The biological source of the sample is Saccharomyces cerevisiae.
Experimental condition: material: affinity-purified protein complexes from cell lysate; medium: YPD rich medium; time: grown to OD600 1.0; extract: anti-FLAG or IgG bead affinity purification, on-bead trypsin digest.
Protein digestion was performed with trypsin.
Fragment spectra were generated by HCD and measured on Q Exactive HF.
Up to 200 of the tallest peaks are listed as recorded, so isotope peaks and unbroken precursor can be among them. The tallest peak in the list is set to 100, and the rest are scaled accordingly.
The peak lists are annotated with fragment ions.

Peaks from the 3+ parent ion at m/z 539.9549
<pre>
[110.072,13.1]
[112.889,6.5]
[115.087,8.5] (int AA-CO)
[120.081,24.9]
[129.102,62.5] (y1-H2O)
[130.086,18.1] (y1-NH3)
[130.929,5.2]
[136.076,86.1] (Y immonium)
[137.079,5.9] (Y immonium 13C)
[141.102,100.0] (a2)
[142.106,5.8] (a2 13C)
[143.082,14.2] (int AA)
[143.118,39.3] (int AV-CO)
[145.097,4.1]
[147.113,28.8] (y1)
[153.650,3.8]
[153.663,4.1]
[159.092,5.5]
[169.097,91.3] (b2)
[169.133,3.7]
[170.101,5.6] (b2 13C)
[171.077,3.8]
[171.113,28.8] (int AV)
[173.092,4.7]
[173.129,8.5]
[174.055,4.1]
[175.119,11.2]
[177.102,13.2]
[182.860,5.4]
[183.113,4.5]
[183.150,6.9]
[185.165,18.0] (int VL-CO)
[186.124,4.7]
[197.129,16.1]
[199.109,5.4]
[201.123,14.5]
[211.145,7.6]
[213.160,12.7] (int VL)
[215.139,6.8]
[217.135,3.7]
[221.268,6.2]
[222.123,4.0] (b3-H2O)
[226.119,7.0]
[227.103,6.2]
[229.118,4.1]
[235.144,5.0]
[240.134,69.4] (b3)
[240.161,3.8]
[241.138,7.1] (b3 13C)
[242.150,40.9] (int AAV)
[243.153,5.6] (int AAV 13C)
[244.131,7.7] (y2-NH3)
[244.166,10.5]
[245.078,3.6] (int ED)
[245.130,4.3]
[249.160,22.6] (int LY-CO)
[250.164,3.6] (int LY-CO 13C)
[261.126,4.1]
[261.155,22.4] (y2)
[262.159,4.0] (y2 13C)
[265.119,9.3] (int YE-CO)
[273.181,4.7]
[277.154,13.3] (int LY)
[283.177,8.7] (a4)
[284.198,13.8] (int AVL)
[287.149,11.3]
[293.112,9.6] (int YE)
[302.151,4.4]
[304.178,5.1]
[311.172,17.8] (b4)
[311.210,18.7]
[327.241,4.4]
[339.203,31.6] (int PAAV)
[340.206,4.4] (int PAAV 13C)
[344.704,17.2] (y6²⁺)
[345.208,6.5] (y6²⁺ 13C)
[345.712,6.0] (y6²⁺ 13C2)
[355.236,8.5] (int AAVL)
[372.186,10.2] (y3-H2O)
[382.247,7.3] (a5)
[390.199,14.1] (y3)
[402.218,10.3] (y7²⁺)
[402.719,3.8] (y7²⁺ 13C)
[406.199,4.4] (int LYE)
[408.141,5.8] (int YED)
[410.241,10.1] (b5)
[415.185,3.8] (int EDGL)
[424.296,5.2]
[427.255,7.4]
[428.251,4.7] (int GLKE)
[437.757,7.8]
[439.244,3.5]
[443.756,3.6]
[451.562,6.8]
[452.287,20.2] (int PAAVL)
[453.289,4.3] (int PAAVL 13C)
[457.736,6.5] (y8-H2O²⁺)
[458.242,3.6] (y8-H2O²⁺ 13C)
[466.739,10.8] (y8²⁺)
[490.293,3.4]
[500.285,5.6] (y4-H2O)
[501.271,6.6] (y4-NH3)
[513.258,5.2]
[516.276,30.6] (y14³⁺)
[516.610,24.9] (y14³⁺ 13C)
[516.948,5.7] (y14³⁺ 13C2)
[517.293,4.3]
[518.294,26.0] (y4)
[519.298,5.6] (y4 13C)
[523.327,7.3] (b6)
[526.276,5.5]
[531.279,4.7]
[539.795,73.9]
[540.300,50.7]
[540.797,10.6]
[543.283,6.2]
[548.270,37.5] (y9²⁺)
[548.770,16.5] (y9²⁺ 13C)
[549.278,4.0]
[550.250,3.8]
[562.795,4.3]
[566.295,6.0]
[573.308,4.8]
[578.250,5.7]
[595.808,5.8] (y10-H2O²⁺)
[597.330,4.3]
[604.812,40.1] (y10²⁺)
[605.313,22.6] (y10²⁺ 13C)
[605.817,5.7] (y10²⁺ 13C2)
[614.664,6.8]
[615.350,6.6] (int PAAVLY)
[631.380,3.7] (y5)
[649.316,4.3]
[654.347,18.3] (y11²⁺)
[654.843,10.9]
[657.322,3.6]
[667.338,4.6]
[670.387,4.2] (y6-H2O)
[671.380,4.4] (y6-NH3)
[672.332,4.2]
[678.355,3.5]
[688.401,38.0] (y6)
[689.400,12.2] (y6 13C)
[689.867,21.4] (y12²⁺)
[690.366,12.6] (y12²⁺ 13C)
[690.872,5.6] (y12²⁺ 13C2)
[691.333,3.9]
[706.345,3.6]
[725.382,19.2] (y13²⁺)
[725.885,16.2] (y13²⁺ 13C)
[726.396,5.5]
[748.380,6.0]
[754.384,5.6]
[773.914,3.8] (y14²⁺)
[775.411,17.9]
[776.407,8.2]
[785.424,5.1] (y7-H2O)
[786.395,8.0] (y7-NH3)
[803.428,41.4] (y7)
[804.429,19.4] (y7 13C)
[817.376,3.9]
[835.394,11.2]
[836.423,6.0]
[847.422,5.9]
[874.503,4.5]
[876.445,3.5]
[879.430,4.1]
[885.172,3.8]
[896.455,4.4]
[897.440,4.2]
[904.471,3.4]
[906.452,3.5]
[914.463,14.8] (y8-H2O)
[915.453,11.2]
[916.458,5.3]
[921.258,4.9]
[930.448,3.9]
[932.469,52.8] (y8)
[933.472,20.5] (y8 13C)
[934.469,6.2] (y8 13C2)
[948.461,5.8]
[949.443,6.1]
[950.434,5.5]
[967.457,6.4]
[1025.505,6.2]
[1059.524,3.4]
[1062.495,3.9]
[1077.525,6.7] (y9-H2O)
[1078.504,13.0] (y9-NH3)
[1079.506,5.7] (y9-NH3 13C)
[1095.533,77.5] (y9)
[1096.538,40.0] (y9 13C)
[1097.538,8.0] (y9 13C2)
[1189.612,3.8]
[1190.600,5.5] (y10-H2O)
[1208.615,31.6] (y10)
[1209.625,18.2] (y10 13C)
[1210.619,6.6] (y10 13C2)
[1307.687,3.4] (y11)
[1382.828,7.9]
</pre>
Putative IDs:
  APAAVLYEDGLKENK, high
Modifications: none; Chemical formula: C72H116N18O24; Theoretical neutral mass: 1616.8410 Da; Mass error: +1.2 ppm; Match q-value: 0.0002; Species: Saccharomyces cerevisiae; Neutral mass: 1616.843 Da; Order taken from the database: none